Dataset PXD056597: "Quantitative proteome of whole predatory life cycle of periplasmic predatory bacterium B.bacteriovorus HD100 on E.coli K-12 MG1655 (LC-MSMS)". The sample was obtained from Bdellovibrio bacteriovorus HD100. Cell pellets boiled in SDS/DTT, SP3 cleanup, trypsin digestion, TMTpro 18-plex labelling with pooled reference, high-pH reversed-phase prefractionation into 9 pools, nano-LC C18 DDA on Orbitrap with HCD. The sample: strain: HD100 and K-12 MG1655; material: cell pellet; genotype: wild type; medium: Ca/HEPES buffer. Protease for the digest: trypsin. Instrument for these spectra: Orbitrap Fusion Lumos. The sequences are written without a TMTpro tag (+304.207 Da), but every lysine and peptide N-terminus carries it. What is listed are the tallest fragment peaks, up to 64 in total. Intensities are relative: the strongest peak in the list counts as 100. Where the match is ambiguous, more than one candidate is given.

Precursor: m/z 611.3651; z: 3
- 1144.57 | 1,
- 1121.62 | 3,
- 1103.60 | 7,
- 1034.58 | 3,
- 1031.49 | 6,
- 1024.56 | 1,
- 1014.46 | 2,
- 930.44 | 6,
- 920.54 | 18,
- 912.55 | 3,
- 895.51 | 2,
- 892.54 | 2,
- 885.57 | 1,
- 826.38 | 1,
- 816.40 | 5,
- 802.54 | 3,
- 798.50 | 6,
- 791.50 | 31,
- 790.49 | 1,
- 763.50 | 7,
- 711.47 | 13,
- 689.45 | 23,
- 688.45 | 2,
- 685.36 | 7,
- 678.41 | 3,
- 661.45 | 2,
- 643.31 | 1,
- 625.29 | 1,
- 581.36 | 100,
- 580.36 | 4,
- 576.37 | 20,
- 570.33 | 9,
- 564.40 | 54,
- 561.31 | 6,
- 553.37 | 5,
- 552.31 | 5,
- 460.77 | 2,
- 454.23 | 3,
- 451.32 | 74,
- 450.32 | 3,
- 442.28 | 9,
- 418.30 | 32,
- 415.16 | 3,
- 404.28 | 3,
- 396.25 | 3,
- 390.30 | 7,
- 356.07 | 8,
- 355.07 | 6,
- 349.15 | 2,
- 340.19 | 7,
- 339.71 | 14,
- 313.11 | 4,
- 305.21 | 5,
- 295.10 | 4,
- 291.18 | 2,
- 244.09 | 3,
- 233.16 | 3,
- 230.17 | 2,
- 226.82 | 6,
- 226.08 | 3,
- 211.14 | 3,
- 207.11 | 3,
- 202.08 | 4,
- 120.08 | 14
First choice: IYPLENSFIK
Probability: 0.65
Also possible: LYPLENSFIK (0.30)
Precursor neutral mass: 1831.073 Da
Matched peaks (top candidate): [(120.08, "Imm-F"), (202.08, "internal NS"), (211.14, "internal PL"), (226.08, "internal EN-H2O"), (244.09, "internal EN"), (305.21, "cleaved tag"), (340.19, "internal PLE"), (349.15, "internal NSF"), (390.30, "a1"), (418.30, "b1"), (451.32, "y1"), (454.23, "internal PLEN"), (553.37, "a2"), (564.40, "y2"), (581.36, "b2"), (678.41, "b3"), (711.47, "y3"), (763.50, "a4"), (791.50, "b4"), (798.50, "y4"), (892.54, "a5"), (895.51, "y5-NH3"), (912.55, "y5"), (920.54, "b5"), (1024.56, "y6-NH3"), (1034.58, "b6"), (1103.60, "b7-H2O"), (1121.62, "b7")]
Probable co-eluting peptide: VTALLTNMDQPLGR [z=3] - y4 442.28, y5 570.33, b3 576.37, y6 685.36, b4 689.45, b5 802.54, y7 816.40, y8 930.44, y9 1031.49, y10 1144.57